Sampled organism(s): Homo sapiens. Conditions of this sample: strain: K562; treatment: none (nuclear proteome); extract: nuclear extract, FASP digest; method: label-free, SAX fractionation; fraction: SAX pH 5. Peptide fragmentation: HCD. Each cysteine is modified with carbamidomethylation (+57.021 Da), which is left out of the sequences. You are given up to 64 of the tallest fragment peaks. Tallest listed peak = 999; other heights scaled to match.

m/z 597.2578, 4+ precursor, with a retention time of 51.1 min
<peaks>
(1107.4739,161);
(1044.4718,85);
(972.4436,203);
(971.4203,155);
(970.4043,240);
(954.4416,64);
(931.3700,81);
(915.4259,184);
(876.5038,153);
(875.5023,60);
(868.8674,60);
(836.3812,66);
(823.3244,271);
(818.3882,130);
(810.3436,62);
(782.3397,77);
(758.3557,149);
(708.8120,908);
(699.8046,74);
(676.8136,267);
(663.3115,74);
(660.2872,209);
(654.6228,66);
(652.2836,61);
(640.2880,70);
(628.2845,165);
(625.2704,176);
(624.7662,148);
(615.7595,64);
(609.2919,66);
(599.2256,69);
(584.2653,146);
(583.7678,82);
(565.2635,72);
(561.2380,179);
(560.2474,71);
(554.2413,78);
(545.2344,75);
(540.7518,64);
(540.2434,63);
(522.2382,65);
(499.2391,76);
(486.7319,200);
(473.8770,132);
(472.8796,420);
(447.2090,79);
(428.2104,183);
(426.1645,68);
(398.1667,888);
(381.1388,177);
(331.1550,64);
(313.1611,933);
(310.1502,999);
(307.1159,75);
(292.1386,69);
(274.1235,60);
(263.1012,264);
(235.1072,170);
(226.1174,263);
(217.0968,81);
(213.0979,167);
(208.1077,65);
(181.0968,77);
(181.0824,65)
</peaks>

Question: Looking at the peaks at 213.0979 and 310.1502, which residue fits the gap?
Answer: gap=97.0523; residue=proline (P); residue mass=97.0528

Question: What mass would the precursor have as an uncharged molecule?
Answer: The value is 2385.002 Da, the product of (m/z − 1.00728) and 4.

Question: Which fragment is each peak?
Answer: 213.10 y2, 310.15 y3, 447.21 y4, 584.27 y5, 818.39 y7, 915.43 y8, 972.44 y9, 486.73 y9²⁺, 560.25 y10²⁺, 624.77 y11²⁺, 660.29 y12²⁺, 708.81 y13²⁺, 472.88 y13³⁺, 782.34 y14²⁺, 263.10 b2, 426.16 b3, 823.32 b7, 970.40 b8, 292.14 y3-H2O, 615.76 y11-H2O²⁺, 628.28 y12-CH4SO²⁺, 676.81 y13-CH4SO²⁺, 699.80 y13-H2O²⁺, 1107.47 b20-NH3²⁺, 235.11 a2, 398.17 a3, 226.12 internal-PQ, 545.23 internal-PQGDF, 663.31 internal-PHHHPG, 625.27 y11²⁺ M+1

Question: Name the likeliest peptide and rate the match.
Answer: FDYPQGDFPAEM(ox)GPPHHHPGH (99%)